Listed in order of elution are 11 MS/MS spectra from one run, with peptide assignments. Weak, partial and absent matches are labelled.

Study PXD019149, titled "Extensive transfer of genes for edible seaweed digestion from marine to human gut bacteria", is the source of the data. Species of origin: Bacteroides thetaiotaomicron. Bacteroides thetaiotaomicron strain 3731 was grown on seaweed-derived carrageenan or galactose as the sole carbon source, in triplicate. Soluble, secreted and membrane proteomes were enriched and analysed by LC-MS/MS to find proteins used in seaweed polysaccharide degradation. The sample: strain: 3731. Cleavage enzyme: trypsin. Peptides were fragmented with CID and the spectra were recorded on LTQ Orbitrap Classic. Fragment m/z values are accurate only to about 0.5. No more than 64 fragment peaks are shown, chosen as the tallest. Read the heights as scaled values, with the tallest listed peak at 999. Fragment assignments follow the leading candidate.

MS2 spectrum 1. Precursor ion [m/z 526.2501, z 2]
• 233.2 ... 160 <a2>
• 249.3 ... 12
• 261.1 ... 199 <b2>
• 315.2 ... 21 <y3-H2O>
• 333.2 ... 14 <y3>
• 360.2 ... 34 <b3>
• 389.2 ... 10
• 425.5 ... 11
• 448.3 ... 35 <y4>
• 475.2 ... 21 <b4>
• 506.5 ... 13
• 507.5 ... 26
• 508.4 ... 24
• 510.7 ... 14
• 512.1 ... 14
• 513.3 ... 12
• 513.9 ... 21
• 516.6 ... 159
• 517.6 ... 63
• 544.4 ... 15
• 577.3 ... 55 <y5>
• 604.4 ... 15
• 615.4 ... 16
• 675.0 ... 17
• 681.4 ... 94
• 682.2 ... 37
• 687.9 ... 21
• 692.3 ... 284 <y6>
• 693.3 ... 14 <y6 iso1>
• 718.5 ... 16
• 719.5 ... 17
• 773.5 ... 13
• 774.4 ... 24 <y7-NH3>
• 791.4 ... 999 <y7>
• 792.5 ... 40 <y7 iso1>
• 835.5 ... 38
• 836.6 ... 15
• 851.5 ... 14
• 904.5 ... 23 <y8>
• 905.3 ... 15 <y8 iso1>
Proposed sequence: FLVDEN[+0.9840]GEK
Chance of being right: 99%

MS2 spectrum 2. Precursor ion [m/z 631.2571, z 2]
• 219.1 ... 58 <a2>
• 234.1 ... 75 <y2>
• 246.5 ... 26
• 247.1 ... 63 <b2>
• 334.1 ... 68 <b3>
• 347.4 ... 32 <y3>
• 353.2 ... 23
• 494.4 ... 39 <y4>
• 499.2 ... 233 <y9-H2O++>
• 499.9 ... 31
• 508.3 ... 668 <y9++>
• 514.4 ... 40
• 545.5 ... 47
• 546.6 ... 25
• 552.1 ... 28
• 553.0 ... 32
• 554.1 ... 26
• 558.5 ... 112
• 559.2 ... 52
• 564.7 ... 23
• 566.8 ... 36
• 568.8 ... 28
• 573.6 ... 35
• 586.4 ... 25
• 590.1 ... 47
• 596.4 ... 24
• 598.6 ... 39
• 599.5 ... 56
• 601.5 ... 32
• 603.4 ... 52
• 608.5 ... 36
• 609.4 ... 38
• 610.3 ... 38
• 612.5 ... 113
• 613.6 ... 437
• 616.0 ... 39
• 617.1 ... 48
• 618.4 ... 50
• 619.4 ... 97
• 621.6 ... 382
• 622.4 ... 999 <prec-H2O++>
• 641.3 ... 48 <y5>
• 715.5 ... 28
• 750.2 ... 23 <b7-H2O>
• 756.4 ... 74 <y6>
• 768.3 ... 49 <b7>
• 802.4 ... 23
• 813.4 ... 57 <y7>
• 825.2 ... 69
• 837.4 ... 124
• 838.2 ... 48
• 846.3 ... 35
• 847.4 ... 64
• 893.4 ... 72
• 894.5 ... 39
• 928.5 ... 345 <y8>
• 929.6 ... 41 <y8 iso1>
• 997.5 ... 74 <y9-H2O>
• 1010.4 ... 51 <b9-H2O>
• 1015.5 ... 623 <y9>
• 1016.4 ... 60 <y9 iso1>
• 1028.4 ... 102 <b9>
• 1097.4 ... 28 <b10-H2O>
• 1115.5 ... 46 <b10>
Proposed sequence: DMSN[+0.9840]GDM[+15.9949]FLSK
Chance of being right: 99%

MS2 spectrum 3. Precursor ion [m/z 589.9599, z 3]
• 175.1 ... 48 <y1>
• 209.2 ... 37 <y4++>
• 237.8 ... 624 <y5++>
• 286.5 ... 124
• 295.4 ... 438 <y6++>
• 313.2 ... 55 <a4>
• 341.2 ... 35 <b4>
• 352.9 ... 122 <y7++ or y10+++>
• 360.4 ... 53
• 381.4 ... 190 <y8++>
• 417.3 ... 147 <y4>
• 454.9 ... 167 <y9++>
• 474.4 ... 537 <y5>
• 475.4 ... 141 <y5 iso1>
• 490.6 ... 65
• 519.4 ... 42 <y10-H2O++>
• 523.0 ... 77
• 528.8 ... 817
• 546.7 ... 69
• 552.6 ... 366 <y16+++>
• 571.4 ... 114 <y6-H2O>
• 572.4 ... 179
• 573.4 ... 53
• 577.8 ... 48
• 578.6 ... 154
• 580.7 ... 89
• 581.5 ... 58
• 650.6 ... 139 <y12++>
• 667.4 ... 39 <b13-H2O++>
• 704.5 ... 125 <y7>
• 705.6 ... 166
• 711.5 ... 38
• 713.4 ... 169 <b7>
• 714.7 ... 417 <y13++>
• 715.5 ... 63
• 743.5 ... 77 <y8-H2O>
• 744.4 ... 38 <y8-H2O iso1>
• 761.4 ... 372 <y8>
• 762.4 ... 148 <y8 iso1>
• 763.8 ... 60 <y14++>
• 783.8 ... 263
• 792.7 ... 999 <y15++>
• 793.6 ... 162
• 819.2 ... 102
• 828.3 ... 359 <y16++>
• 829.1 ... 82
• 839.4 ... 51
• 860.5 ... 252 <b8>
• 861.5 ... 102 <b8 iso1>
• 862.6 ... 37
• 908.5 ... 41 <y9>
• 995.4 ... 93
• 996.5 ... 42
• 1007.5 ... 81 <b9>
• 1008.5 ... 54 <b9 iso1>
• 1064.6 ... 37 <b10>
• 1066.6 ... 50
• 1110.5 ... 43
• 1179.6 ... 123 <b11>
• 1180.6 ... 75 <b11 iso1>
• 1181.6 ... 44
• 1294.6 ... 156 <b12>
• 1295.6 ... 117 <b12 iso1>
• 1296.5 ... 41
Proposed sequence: IAGVKEDFFGDN[+0.9840]GGGKR
Chance of being right: 99%

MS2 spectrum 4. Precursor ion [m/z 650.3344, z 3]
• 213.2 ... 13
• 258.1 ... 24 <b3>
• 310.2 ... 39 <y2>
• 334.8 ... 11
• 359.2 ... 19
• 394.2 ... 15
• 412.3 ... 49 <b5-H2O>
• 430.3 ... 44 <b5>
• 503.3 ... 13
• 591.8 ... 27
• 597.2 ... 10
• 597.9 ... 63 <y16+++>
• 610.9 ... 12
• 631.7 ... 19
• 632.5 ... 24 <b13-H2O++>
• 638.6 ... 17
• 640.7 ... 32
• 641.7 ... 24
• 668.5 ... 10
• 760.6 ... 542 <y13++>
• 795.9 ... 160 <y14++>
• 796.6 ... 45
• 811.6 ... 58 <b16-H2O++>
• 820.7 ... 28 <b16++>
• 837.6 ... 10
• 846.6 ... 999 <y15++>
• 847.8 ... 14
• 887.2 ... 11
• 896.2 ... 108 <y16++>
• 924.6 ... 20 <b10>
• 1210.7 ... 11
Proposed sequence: TGVTAPAINVIEN[+0.9840]DKDYK
Chance of being right: 50%
Not ruled out: TGVTAPAIN[+0.9840]VIENDKDYK, 40%

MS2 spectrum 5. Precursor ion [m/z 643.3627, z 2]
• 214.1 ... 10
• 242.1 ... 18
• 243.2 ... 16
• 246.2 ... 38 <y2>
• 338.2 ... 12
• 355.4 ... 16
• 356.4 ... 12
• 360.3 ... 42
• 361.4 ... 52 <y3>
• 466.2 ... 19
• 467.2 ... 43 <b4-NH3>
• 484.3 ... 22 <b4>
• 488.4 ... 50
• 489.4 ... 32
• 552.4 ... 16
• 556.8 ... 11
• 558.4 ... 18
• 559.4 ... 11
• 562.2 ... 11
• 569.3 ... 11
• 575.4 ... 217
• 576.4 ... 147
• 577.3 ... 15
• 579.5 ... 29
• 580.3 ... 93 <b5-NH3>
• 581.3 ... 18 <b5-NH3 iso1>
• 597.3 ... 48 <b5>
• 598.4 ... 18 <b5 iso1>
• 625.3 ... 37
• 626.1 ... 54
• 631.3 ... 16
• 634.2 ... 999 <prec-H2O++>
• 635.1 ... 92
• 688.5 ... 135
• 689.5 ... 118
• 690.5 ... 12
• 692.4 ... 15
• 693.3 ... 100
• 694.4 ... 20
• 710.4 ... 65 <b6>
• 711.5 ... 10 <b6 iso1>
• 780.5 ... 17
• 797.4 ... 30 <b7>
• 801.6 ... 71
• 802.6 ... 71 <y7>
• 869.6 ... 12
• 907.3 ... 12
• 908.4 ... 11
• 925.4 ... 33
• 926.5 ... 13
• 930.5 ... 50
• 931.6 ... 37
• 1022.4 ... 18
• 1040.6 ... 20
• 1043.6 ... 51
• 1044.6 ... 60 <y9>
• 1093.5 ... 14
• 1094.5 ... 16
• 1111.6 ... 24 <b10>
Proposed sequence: QILEIISQN[+0.9840]AR
Chance of being right: 55%
Not ruled out: QILEIISQ[+0.9840]NAR, 15%; QILEIISQNAR picked at isotope +1, 10%

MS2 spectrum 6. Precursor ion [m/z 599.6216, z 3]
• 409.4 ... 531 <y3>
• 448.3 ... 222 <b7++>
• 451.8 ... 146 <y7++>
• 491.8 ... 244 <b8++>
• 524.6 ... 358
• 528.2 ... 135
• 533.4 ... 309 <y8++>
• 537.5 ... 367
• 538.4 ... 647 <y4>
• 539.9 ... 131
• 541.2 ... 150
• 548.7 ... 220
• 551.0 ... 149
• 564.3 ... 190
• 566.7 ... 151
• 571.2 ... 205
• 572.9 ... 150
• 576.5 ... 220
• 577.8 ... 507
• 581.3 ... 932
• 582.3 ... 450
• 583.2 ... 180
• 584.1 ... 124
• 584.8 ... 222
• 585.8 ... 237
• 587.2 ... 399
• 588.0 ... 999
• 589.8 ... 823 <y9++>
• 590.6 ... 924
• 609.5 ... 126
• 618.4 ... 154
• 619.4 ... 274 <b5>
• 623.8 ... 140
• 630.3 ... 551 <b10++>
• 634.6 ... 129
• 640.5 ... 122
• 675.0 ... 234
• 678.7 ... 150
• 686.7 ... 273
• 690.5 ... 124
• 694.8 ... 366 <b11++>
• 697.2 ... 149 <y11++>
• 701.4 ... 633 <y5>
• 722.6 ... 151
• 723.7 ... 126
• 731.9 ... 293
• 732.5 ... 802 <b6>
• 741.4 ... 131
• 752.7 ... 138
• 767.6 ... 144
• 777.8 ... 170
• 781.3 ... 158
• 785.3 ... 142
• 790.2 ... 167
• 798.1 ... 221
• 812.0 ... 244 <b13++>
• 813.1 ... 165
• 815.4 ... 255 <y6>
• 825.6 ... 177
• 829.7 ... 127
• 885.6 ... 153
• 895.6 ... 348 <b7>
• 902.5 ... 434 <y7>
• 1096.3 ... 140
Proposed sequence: KEFDVLYSNYEFSR
Chance of being right: 99%

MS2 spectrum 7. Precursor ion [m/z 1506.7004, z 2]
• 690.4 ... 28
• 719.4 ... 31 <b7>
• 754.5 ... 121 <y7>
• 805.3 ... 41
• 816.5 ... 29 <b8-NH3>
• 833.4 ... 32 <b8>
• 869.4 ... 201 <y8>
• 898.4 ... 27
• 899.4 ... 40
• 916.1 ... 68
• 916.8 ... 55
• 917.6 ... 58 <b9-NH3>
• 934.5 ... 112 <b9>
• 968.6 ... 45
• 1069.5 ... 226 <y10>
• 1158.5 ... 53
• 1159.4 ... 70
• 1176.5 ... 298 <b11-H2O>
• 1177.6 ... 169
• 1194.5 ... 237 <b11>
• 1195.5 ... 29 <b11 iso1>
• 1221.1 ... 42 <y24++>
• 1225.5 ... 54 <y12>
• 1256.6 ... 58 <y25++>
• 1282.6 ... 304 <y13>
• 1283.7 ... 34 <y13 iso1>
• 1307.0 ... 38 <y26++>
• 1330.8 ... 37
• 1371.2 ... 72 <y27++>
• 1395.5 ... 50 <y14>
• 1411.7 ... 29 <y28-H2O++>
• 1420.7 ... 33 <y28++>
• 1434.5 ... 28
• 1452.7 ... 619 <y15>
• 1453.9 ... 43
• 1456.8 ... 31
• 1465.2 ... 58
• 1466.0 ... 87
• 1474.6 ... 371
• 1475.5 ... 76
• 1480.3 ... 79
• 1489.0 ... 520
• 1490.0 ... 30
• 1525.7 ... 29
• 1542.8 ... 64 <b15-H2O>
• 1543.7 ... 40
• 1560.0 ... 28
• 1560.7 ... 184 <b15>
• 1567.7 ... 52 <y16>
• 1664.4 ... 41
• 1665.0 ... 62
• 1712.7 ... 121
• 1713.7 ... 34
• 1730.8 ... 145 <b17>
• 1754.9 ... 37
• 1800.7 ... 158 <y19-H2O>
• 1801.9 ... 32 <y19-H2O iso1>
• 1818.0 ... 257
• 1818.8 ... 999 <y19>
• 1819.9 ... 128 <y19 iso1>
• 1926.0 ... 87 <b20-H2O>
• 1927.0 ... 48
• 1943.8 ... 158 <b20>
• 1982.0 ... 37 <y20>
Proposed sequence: ATVQTAFNTPYPGPN[+0.9840]GIGGVTVDGNSSDM[+15.9949]K
Chance of being right: 99%

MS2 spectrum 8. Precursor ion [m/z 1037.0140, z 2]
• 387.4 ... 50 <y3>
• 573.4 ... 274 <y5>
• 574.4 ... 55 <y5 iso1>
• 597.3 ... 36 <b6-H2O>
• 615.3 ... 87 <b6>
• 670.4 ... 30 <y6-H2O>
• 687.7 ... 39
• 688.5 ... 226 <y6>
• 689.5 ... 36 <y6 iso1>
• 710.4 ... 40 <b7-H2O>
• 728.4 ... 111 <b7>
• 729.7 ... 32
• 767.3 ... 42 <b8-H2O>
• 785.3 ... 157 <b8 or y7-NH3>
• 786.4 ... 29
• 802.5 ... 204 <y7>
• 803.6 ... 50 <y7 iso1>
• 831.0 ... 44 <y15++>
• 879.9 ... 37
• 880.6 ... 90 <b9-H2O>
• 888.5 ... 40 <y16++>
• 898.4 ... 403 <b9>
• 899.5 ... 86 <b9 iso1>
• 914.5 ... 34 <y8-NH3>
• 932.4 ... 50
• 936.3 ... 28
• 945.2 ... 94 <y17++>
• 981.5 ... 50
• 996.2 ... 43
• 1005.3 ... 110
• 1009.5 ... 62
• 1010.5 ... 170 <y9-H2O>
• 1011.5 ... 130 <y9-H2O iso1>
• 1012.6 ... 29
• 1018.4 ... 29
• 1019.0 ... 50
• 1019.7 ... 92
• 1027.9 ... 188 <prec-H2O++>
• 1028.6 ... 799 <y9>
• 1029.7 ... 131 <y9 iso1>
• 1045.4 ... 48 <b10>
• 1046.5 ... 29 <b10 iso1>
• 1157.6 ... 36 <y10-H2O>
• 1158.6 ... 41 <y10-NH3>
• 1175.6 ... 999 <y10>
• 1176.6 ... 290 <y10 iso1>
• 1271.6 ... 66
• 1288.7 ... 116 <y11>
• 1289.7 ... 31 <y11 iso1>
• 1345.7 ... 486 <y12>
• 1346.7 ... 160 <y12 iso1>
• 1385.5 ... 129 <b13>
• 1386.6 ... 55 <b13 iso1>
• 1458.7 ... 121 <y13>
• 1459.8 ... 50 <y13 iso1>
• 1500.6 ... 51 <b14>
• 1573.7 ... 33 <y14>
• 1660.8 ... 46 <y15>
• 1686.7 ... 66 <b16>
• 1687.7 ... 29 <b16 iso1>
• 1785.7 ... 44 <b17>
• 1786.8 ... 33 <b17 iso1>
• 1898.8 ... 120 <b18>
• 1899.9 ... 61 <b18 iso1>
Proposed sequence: AIIDSDLGIM[+15.9949]PENN[+0.9840]GEVIR
Chance of being right: 85%
Not ruled out: AIIDSDLGIM[+15.9949]PEN[+0.9840]NGEVIR, 10%

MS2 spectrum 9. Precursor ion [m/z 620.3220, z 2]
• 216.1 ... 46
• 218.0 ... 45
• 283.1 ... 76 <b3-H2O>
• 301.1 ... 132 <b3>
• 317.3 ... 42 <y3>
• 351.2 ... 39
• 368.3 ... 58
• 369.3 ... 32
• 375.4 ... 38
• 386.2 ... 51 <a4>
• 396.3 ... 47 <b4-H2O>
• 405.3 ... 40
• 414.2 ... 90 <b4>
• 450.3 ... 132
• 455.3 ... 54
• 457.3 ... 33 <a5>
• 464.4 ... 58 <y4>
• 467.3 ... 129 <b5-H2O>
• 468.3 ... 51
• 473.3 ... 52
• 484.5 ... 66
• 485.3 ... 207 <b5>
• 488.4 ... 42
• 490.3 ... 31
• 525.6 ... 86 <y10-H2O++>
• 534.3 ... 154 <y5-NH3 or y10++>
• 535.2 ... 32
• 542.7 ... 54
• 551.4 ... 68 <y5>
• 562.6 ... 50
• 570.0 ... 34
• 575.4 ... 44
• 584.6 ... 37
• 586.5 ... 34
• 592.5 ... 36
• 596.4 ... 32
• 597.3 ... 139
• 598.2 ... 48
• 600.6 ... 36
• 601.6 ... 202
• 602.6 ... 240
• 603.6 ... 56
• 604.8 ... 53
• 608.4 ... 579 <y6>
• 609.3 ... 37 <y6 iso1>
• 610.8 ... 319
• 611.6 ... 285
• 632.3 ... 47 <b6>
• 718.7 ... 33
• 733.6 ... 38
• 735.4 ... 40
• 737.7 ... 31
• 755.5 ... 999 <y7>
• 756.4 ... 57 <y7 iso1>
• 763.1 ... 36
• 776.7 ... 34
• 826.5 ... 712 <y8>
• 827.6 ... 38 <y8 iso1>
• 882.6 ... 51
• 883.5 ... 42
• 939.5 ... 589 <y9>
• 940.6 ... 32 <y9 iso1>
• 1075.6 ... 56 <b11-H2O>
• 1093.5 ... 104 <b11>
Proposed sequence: GN[+0.9840]QLAFGSFGIK
Chance of being right: 95%

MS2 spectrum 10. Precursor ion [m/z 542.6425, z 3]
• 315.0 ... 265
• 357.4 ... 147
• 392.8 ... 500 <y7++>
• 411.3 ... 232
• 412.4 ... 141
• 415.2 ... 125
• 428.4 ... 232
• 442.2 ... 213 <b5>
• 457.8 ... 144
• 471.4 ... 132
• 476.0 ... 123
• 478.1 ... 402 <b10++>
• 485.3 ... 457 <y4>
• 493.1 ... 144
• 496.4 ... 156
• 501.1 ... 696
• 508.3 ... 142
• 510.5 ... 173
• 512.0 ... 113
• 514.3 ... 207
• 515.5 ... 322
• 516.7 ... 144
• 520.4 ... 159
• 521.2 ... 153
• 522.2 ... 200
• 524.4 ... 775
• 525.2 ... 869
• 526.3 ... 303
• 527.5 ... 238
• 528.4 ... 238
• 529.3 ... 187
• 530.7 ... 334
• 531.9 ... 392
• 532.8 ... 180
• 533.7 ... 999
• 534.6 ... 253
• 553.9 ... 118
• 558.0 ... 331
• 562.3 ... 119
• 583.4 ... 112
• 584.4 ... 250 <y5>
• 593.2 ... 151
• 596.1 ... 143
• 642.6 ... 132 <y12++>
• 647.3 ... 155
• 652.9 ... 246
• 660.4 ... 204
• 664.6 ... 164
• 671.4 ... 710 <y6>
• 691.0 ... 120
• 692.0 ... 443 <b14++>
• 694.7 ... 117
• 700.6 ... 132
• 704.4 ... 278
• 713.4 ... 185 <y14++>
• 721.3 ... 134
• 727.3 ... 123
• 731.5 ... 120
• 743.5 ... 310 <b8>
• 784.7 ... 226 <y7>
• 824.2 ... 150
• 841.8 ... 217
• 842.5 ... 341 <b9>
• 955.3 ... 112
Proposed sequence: ISAAVEN[+0.9840]GVLSVQLPK
Chance of being right: 90%

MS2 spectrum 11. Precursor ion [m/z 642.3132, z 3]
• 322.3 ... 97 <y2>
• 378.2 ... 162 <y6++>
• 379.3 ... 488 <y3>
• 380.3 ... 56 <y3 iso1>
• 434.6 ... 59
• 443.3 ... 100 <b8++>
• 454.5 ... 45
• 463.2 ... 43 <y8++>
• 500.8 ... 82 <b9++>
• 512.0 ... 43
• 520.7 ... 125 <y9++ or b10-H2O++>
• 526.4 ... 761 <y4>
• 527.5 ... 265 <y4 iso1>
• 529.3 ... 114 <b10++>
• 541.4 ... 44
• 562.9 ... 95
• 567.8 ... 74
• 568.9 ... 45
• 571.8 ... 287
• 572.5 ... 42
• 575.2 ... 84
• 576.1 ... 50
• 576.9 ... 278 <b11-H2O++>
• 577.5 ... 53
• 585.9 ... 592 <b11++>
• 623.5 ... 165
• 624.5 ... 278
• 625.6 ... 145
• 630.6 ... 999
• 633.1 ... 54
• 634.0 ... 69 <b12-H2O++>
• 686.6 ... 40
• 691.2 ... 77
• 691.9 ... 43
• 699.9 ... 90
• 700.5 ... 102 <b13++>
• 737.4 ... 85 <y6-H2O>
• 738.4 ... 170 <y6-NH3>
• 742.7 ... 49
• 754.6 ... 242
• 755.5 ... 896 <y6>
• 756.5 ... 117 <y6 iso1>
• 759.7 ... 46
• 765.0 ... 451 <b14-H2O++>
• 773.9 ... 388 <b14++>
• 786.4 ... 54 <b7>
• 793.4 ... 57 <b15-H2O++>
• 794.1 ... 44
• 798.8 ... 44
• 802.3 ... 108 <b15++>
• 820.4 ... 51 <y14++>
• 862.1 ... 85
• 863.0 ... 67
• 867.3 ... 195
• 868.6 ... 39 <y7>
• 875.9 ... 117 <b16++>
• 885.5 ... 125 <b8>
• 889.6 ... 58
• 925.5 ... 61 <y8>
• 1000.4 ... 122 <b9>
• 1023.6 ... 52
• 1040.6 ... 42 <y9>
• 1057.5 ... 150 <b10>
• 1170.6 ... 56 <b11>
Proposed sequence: ADVLHYSVDGLNN[+0.9840]FGFR
Chance of being right: 65%
Not ruled out: ADVLHYSVDGLN[+0.9840]NFGFR, 30%